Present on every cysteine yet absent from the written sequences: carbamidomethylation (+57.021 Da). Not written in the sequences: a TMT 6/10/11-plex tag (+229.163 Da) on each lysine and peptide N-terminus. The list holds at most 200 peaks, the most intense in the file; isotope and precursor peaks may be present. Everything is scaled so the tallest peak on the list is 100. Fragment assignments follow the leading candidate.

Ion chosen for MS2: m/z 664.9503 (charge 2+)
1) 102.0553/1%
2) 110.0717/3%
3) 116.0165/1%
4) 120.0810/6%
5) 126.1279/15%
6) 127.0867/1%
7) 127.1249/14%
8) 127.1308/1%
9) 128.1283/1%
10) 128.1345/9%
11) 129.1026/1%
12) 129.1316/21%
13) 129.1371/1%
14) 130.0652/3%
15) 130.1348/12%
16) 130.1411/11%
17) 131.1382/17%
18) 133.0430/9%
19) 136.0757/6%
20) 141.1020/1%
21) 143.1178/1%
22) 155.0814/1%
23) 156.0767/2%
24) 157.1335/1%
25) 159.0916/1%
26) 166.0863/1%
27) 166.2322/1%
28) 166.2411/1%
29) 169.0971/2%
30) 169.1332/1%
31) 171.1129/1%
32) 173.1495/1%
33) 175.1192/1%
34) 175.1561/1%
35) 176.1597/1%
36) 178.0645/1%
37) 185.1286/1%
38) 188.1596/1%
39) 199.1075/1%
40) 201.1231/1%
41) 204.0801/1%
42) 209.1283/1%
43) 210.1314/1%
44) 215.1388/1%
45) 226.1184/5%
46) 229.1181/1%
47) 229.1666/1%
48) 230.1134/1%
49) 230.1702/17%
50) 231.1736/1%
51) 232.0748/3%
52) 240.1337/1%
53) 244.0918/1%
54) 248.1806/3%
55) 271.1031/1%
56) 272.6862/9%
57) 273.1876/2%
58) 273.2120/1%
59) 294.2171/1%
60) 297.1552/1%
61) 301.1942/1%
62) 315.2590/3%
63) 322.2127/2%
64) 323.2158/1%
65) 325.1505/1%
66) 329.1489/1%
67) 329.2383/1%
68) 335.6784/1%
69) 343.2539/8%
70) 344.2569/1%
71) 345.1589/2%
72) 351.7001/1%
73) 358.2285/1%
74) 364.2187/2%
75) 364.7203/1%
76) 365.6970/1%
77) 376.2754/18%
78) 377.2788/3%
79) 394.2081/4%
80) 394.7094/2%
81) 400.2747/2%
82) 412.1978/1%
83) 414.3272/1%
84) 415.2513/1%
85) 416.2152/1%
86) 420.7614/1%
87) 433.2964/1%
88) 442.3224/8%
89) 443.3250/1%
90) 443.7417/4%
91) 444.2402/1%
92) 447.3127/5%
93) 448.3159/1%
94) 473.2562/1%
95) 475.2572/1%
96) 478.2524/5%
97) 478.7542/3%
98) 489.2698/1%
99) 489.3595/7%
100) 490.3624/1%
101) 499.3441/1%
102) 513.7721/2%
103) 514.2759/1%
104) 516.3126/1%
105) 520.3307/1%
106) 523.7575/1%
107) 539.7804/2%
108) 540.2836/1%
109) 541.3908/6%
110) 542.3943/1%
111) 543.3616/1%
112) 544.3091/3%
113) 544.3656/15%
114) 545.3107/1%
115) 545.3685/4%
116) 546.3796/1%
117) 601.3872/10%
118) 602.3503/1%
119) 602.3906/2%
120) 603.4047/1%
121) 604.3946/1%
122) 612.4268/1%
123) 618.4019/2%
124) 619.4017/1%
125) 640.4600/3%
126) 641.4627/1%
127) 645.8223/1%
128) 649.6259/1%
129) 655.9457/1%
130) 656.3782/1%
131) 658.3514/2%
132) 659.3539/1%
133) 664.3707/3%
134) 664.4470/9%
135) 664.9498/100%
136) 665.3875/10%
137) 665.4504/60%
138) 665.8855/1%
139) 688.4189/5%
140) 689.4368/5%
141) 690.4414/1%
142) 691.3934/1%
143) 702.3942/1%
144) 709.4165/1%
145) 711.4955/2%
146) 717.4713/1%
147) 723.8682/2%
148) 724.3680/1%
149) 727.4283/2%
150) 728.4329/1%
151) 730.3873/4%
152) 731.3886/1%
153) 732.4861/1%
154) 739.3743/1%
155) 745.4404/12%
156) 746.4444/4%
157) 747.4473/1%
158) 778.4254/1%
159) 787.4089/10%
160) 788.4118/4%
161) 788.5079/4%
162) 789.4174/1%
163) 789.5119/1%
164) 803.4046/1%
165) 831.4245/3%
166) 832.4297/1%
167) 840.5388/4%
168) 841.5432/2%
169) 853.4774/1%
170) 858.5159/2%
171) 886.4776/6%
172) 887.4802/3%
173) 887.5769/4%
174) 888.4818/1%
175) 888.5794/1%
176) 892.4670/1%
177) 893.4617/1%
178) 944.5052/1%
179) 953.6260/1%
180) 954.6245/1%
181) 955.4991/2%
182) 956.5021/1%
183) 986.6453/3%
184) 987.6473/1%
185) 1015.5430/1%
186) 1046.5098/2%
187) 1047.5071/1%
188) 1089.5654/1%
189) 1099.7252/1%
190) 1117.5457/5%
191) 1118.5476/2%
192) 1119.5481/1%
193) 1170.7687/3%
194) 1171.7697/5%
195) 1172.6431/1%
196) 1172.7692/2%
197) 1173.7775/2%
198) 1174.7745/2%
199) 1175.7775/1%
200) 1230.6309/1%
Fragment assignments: [(102.06, "immonium E"), (126.13, "reporter"), (127.12, "reporter"), (127.13, "reporter"), (128.13, "reporter"), (128.13, "reporter"), (129.13, "reporter"), (129.14, "reporter"), (130.13, "reporter"), (130.14, "reporter"), (131.14, "reporter"), (230.17, "tag ion"), (231.17, "tag ion+i"), (315.26, "a1"), (343.25, "b1"), (344.26, "b1+i"), (376.28, "y1"), (377.28, "y1+i"), (414.33, "a2"), (442.32, "b2"), (443.33, "b2+i"), (489.36, "y2"), (490.36, "y2+i"), (541.39, "b3"), (542.39, "b3+i"), (618.40, "y3"), (619.40, "y3+i"), (640.46, "b4"), (641.46, "b4+i"), (655.95, "precursor-H2O(2+)"), (664.95, "precursor(2+)"), (665.45, "precursor(2+)+i"), (689.44, "y4"), (690.44, "y4+i"), (711.50, "b5"), (788.51, "y5"), (789.51, "y5+i"), (840.54, "b6"), (841.54, "b6+i"), (887.58, "y6"), (888.58, "y6+i"), (953.63, "b7"), (954.62, "b7+i"), (986.65, "y7"), (987.65, "y7+i")]
Shortlist:
* LVVVAELK | 0.99
Modifications: only the fixed ones
Calculated monoisotopic mass: 1327.8845 Da
Matched intensity: 55%
Cleavages seen: 7 of 7
Observed mass: 1327.886 Da
Order taken from the database: none

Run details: The sample comes from Oceanidesulfovibrio marinus. The sample: run type: fraction series; strain: CS1; material: cells. Proteolytic enzyme: trypsin. Fragmentation: HCD; instrument: Q Exactive Plus.